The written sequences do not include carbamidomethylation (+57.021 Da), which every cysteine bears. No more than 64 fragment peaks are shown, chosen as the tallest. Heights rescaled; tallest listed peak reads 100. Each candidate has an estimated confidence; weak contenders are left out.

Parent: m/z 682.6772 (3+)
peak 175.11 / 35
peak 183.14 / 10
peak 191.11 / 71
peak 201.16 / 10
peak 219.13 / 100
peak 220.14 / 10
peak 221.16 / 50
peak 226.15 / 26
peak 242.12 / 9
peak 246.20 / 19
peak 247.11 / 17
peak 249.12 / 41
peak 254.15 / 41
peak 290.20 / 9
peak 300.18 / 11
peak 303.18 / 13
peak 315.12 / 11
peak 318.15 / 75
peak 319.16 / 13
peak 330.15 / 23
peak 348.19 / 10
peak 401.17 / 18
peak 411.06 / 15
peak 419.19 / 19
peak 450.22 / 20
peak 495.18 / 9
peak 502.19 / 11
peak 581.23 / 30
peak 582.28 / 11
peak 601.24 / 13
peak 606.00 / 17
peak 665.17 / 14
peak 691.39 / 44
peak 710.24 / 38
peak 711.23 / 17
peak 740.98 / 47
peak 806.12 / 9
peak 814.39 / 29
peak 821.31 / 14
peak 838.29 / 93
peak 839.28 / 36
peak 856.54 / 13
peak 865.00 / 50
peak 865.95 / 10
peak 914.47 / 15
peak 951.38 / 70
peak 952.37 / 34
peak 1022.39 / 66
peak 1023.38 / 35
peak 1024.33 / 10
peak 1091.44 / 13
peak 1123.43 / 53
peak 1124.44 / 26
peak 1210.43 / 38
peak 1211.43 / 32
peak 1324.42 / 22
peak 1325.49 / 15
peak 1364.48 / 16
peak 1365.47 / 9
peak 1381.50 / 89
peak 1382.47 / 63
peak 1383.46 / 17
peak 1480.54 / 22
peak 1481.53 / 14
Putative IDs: {"M(+15.99)AVTFVGNSTAIQEMFKR": "very strong, 99%"}
Elemental formula: C89H144N24O27S2; Theoretical neutral mass: 2045.0074 Da; Error: +1.1 ppm; Observed mass: 2045.010 Da; Order taken from the database: M1-A2
Annotation: {"y(1)": 175.11, "a(2)": 191.11, "y(2)": 303.18, "b(3)": 318.15, "y(3)": 450.22, "y(4)": 581.23, "y(4)+i": 582.28, "y(10)(2+)": 606.00, "b(6)": 665.17, "y(12)(2+)": 691.39, "y(5)": 710.24, "y(5)+i": 711.23, "y(13)(2+)": 740.98, "y(14)(2+)": 814.39, "y(6)-NH3": 821.31, "y(6)": 838.29, "y(6)+i": 839.28, "y(15)(2+)": 865.00, "y(16)(2+)": 914.47, "y(7)": 951.38, "y(7)+i": 952.37, "y(8)": 1022.39, "y(8)+i": 1023.38, "y(9)": 1123.43, "y(9)+i": 1124.44, "y(10)": 1210.43, "y(10)+i": 1211.43, "y(11)": 1324.42, "y(11)+i": 1325.49, "y(12)": 1381.50, "y(12)+i": 1382.47, "y(13)": 1480.54, "y(13)+i": 1481.53}

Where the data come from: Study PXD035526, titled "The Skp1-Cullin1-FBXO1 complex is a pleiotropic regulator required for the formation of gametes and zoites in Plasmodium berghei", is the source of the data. The analysed material came from Plasmodium berghei anka. The sample: strain: ANKA; extract: anti-HA co-immunoprecipitation. Fragment m/z values are accurate only to about 0.5.